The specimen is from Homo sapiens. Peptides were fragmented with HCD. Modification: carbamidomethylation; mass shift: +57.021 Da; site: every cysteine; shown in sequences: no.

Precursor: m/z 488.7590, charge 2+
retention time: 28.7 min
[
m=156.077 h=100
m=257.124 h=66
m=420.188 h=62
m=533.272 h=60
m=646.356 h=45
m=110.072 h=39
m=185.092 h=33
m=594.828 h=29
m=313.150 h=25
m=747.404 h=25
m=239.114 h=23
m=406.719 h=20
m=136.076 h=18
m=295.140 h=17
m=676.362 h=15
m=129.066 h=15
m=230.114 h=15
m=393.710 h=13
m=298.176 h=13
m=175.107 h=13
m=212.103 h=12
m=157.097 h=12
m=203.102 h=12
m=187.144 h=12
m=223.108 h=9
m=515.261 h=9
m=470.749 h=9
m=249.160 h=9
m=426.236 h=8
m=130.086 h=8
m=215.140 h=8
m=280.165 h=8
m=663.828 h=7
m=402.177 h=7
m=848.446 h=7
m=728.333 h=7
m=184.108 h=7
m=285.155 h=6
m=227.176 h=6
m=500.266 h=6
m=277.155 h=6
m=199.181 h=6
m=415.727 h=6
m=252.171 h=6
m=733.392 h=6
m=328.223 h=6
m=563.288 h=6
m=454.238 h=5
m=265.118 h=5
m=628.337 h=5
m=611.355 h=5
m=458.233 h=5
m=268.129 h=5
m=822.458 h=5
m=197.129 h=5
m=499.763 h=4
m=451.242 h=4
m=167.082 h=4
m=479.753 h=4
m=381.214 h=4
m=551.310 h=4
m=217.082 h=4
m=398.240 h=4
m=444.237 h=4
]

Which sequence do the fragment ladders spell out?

Precursor (2+) at m/z 488.7590: neutral mass 975.503 Da.

Take water plus a proton (19.018) as the start and read the y series from the C-terminus:
y1 156.077: +137.059 = H
y2 257.124: +101.047 = T
y3 420.188: +163.064 = Y
y4 533.272: +113.084 = L/I
y5 646.356: +113.084 = L/I
y6 747.404: +101.048 = T
y7 848.446: +101.042 = T
Spacing between the final y ion and MH+: 128.06 = tentatively Q, or A + G, order unknown

b ions in order from the N-terminus, measured from a proton (1.007):
b? 129.066: +128.059 = tentatively Q, or A + G, order unknown
b? 230.114: +101.048 = T

Partial sequence: <gap 128.059>TTLLYTH. Leu and Ile weigh the same, so both are written L.

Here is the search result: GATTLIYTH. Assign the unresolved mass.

128.059 Da is GA, whose residues add up to 128.059.
The whole peptide comes to 975.503 Da, against 975.503 measured.

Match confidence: 99%
Peak labels:
* 110.07 = immonium H
* 129.07 = b_2
* 136.08 = immonium Y
* 156.08 = y_1
* 175.11 = internal TT-CO
* 185.09 = internal TT-H2O
* 187.14 = internal TL-CO
* 197.13 = internal TL-H2O
* 199.18 = internal LI-CO
* 203.10 = internal TT
* 212.10 = b_3-H2O
* 215.14 = internal TL
* 227.18 = internal LI
* 230.11 = b_3
* 239.11 = y_2-H2O
* 249.16 = internal IY-CO
* 257.12 = y_2
* 265.12 = internal YT
* 277.16 = internal IY
* 313.15 = b_4-H2O
* 328.22 = internal TLI
* 402.18 = y_3-H2O
* 415.73 = y_7-H2O^2
* 420.19 = y_3
* 426.24 = b_5-H2O
* 451.24 = y_8-H2O^2
* 479.75 = precursor-H2O^2
* 515.26 = y_4-H2O
* 533.27 = y_4
* 646.36 = y_5
* 747.40 = y_6
* 848.45 = y_7